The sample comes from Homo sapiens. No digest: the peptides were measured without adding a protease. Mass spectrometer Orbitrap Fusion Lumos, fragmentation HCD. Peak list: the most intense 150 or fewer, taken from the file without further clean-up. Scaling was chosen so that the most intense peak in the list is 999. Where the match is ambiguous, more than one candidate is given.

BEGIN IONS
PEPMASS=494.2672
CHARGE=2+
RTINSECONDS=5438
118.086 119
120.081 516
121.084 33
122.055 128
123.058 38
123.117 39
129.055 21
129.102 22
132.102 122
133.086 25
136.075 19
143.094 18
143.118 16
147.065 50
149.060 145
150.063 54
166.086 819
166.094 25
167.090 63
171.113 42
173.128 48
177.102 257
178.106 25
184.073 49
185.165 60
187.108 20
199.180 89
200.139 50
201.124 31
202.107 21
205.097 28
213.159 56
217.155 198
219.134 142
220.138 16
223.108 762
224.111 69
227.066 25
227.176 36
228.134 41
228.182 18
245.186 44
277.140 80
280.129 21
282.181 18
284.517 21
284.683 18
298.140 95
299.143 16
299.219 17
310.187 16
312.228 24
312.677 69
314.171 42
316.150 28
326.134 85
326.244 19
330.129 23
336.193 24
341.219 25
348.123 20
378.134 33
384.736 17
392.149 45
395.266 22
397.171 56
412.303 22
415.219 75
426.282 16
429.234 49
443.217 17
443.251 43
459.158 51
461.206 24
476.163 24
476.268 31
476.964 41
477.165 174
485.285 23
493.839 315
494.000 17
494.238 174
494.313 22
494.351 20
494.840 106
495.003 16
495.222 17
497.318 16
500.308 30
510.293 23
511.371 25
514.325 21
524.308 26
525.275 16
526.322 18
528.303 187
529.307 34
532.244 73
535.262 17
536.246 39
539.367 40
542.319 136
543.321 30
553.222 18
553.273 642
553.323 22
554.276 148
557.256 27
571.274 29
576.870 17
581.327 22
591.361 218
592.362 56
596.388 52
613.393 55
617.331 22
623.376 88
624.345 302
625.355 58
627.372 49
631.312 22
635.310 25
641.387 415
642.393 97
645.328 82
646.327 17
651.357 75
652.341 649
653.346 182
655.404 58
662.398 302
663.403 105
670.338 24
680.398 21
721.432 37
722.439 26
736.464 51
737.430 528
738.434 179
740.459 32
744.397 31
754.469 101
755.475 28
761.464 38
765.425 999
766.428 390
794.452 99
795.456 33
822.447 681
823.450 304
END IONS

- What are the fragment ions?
  166.086 y1 | 223.108 y2 | 336.193 y3 | 591.361 y5 | 662.398 y6 | 761.464 y7 | 227.066 b2 | 326.134 b3 | 397.171 b4 | 553.273 b5 | 277.140 b5 2+ | 652.341 b6 | 765.425 b7 | 822.447 b8 | 205.097 y2-H2O | 535.262 b5-H2O | 536.246 b5-NH3 | 635.310 b6-NH3 | 298.140 a3 | 525.275 a5 | 624.345 a6 | 737.430 a7 | 794.452 a8 | 143.118 internal-VA-CO | 171.113 internal-VA | 185.165 internal-VL-CO | 213.159 internal-VL | 426.282 internal-VARV | 120.081 immonium F | 121.084 immonium F isotope | 167.090 y1 isotope | 224.111 y2 isotope | 299.143 a3 isotope | 554.276 b5 isotope | 592.362 y5 isotope | 653.346 b6 isotope | 663.403 y6 isotope | 738.434 a7 isotope | 766.428 b7 isotope | 795.456 a8 isotope | 823.450 b8 isotope

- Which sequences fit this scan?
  {"[Gln->pyro-Glu]-QDVARVLGF": "99%"}

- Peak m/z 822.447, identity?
  Ion b8 is the peak at m/z 822.447: the first 8 residues (QDVARVLG), charge 1+.

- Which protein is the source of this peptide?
  Paraneoplastic antigen Ma1 (PNMA1, Q8ND90), residues 117 to 125.